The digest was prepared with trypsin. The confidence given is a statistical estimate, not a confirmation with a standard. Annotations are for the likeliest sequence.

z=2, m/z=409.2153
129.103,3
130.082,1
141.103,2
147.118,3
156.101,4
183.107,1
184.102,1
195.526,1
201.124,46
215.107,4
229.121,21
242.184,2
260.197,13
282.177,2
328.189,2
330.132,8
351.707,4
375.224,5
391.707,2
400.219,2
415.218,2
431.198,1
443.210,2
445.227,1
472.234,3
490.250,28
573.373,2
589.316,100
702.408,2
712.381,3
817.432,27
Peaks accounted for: 129.103 (y1-H2O+), 130.082 (y1-NH3+), 147.118 (y1+), 201.124 (a2+), 215.107 (internal-VD), 229.121 (b2+), 242.184 (y2-H2O+), 260.197 (y2+), 328.189 (b3+), 330.132 (internal-VDD), 351.707 (y6++), 375.224 (y3+), 400.219 (prec-H2O++), 415.218 (a4+), 443.210 (b4+), 472.234 (y4-H2O+), 490.250 (y4+), 589.316 (y5+), 702.408 (y6+), 817.432 (prec+)
Putative peptide: DLVDDLK
Chance of being right: 99%
Mods: none
Mass error: -8.4 ppm
Bond coverage: 6 of 6
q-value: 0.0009
Stretches of unproven order: none